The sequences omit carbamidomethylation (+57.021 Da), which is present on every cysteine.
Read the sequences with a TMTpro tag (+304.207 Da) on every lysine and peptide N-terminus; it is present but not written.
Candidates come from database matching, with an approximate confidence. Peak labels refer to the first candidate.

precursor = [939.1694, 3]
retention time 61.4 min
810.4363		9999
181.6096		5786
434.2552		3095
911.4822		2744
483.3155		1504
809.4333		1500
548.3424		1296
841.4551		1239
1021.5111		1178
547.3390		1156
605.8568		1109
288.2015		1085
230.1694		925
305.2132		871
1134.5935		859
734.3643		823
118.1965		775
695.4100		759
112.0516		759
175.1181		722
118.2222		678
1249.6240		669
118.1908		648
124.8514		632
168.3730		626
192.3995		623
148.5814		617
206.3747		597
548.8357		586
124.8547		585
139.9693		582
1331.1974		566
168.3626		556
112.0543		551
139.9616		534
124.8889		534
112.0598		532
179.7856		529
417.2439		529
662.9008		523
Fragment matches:
175.1181 → y1 +R
288.2015 → y2 +L
417.2439 → y3 +E
734.3643 → y6 +STE
1021.5111 → y9 +SSL
1134.5935 → y10 +I
1249.6240 → y11 +D
483.3155 → b3(2+) +KLD
548.8357 → b4(2+) +M
605.8568 → b5(2+) +N
841.4551 → b9(2+)
305.2132 → intact tag
Hits:
  KLDMNLNEDISSLSTEELR, secure
Formula: C107[13C]14H205N27[15N]4O42S
Calculated mass: 2814.4930 Da
Precursor error: -2.4 ppm
Backbone bonds with an ion: 10 of 18
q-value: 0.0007
Taxon: Homo sapiens
Precursor neutral mass: 2814.486 Da

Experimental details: Species sampled: Homo sapiens. Sample details: material: Merkel cell carcinoma cells. Protein digestion was performed with trypsin. Measured on Orbitrap Eclipse (HCD).